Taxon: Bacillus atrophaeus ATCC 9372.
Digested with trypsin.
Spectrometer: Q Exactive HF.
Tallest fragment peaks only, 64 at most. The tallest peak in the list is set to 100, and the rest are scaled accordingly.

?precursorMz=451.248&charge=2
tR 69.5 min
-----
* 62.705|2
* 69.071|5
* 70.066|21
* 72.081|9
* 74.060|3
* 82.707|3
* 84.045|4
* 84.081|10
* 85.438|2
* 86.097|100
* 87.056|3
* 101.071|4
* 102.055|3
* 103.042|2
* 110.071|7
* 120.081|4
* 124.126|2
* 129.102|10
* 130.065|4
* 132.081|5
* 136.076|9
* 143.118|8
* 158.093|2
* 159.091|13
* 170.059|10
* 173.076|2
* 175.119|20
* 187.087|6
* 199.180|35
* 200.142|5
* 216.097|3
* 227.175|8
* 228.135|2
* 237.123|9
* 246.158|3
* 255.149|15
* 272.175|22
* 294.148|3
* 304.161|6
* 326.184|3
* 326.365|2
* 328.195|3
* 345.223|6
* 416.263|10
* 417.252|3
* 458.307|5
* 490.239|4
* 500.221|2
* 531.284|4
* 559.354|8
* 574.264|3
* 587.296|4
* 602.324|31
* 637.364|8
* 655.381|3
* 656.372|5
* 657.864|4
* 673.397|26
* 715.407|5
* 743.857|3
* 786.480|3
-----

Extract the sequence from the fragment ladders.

At charge 2+, a precursor m/z of 451.248 gives a neutral mass of 900.481 Da.

In the y series, reading runs from the C-terminus and begins at water plus a proton (19.018):
y1 175.119: +156.101 = R
y3 416.263: +241.144 = tentatively L/I + Q, order unknown
y4 531.284: +115.021 = D
y5 602.324: +71.040 = A
y6 715.407: +113.083 = L/I
Step from the final y ion to the whole peptide (MH+): 186.08 = W

From these steps alone: WLAD[gap 241.144]R. I and L are not distinguished.

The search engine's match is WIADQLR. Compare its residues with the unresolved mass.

QL weighs 241.143, for the gap of 241.144.
Its calculated mass is 900.482 Da, and the precursor gives 900.481.

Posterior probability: 0.99
Interpreted peaks: 86.097 immonium L/I; 602.324 y5; 272.175 a2; 175.119 y1; 159.091 immonium W; 416.263 y3; 715.407 y6; 531.284 y4; 84.045 immonium Q-NH3; 101.071 immonium Q; 158.093 y1-NH3
Further peaks fit a co-eluting peptide: IINTILGR (2+, m/z 450.29): 227.175 b2; 345.223 y3; 458.307 y4; 559.354 y5; 673.397 y6; 786.480 y7